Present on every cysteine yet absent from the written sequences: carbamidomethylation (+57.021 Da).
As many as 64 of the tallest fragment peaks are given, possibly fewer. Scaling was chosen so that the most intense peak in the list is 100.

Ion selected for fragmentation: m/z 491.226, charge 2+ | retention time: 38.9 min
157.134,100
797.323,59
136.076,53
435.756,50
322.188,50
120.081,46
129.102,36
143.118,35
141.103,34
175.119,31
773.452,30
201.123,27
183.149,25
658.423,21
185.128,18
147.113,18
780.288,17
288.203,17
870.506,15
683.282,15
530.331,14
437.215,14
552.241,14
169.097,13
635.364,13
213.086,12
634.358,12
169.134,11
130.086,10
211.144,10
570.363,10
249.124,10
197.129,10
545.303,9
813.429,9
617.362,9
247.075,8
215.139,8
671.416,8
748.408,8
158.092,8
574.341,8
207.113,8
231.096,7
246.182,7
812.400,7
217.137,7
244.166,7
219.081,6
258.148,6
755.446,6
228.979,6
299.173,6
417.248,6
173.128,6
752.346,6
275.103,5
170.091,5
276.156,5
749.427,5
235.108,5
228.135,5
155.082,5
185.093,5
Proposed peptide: AINMDDFR (prob. 99%)
Chemical formula: C41H64N12O14S
Theoretical neutral mass: 980.4386 Da
Bond coverage: 6 of 7
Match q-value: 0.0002
Observed mass: 980.437 Da
Residues whose order the peaks leave open: A1-I2
Fragment annotation:
120.081 immonium F
157.134 a2
158.092 y1-NH3
175.119 y1
185.128 b2
299.173 b3
322.188 y2
437.215 y3
552.241 y4
683.282 y5
797.323 y6

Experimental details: The sample: organism: Metallosphaera javensis; material: whole cells; treatment: none (host monoculture). The digest was prepared with trypsin. Instrument = Orbitrap Exploris 480; fragmentation = HCD.